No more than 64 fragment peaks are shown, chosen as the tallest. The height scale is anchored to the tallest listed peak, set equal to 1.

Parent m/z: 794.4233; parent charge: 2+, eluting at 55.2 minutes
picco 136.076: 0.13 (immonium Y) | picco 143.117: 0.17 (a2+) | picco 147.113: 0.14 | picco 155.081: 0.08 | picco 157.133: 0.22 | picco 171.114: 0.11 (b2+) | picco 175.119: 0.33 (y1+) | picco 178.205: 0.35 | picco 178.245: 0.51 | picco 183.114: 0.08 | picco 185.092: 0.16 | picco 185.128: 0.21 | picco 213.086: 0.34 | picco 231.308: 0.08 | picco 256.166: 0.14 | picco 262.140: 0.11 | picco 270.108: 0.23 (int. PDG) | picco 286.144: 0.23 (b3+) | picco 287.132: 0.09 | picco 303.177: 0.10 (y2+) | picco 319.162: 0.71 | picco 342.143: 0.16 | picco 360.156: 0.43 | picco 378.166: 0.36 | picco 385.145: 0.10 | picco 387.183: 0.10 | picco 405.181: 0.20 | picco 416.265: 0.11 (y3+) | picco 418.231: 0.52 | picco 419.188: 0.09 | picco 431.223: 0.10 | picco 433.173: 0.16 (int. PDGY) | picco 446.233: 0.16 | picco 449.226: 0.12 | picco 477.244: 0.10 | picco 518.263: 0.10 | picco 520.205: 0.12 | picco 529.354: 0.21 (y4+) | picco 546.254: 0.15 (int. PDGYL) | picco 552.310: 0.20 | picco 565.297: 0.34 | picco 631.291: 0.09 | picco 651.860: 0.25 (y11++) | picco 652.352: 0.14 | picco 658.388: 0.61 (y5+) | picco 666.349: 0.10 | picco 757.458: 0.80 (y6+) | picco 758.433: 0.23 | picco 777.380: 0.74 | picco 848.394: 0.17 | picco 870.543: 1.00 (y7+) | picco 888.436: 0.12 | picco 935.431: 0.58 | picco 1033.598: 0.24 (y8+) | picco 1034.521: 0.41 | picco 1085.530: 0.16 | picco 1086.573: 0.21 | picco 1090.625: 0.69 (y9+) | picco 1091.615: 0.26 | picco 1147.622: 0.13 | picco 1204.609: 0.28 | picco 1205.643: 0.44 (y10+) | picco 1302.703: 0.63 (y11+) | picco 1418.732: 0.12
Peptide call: VADPDGYLVELIQR
Confidence: 99%
Next best: none close
Modifications: none | Formula: C71H114N18O23 | Calculated monoisotopic mass: 1586.8304 Da | Mass error: +1.0 ppm | Explained intensity: 39% | Bond coverage: 12 of 13 | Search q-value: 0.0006 | Observed mass: 1586.832 Da | Order not fixed by the main ion series: V1-A2

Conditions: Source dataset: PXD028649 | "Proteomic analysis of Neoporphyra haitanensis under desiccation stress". Source species: Pyropia haitanensis. Protease: trypsin. Fragment spectra were generated by HCD and measured on Orbitrap Fusion Lumos.